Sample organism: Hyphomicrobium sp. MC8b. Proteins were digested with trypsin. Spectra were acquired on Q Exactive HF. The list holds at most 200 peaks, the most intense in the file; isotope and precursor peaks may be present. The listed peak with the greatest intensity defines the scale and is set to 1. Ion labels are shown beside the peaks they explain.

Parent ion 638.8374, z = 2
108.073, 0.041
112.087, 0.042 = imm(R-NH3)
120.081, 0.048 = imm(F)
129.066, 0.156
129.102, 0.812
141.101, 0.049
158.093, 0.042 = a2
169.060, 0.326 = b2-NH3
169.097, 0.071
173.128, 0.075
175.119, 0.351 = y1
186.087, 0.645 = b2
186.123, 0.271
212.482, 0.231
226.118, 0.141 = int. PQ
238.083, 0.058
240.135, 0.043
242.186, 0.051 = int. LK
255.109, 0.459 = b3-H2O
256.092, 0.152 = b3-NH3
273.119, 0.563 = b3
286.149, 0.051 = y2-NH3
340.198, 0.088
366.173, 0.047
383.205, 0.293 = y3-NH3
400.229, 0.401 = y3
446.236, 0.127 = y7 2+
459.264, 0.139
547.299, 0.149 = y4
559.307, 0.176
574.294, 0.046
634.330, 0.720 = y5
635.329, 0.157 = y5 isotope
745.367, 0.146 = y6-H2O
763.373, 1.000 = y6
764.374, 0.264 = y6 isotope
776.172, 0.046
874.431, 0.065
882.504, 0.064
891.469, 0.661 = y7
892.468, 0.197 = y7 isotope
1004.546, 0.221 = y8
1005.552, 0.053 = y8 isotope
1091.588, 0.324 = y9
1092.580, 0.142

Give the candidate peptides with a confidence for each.
* GQSLKESFPQR (very high)

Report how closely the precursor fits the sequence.
The m/z calculates to 638.8359, so the error is +2.4 ppm.

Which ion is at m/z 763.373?
Peak at m/z 763.373, assigned y6: the last 6 residues (ESFPQR), charge 1+.

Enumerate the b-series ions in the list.
b2 and b3.

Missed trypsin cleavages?
No cut occurred after K5, so the count is 1.